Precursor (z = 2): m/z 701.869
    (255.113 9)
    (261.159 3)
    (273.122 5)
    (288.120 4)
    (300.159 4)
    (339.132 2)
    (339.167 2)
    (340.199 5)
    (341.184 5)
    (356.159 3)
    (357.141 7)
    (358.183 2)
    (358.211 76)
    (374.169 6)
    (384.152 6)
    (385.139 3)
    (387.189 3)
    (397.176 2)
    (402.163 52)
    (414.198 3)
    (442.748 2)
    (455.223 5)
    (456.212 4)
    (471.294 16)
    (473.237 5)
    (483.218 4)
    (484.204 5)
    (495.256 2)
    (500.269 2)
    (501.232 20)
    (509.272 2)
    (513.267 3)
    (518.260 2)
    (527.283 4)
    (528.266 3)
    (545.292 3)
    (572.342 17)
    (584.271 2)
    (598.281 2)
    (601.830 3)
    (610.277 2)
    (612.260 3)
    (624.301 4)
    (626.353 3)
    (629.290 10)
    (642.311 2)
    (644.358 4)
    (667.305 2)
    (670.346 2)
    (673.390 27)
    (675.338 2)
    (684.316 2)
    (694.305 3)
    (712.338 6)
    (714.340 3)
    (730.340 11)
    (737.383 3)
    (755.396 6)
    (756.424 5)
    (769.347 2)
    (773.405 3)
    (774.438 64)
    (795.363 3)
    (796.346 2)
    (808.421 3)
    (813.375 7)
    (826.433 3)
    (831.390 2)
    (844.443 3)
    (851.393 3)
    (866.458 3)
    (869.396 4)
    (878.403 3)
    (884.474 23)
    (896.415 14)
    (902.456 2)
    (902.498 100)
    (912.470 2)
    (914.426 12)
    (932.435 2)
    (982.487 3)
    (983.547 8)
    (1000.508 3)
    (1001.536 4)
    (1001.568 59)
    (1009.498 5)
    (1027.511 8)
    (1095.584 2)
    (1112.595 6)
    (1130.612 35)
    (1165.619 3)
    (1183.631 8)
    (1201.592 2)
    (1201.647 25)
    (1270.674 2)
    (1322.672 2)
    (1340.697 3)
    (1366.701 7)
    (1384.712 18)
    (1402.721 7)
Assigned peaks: y2+ +NK = 261.159, y3+ +P = 358.211, y4+ +L = 471.294, y5+ +T = 572.342, y6+ +T = 673.390, y7+ +T = 774.438, y8+ +Q = 902.498, y9+ +V = 1001.568, y10+ +E = 1130.612, y11+ +A = 1201.647, b3+ +(+57.02)-GSA = 273.122, b4+ +E = 402.163, b5+ +V = 501.232, b6+ +Q = 629.290, b7+ +T = 730.340, b8+ +T = 831.390, b9+ +T = 932.435, y3-H2O+ = 340.199, y3-NH3+ = 341.184, y7-H2O+ = 756.424, y8-H2O++ = 442.748, y9-H2O+ = 983.547, y10-H2O+ = 1112.595, y11-H2O+ = 1183.631, y12-H2O+ = 1270.674, b3-H2O+ = 255.113, b4-H2O+ = 384.152, b5-H2O+ = 483.218, b6-NH3+ = 612.260, b8-H2O+ = 813.375, b9-H2O+ = 914.426, b10-H2O+ = 1027.511, a4+ = 374.169, a5+ = 473.237, parent+ = 1402.721, SAE internal = 288.120, AEV internal = 300.159, SAEV internal = 387.189
Candidate sequences:
1. (+57.02)-GSAEVQTTTLPNK, probability 60%
Measured neutral mass: 1401.723 Da

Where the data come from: Enzymatic digestion was performed using trypsin. The mass spectrometer used for acquisition was timsTOF Pro.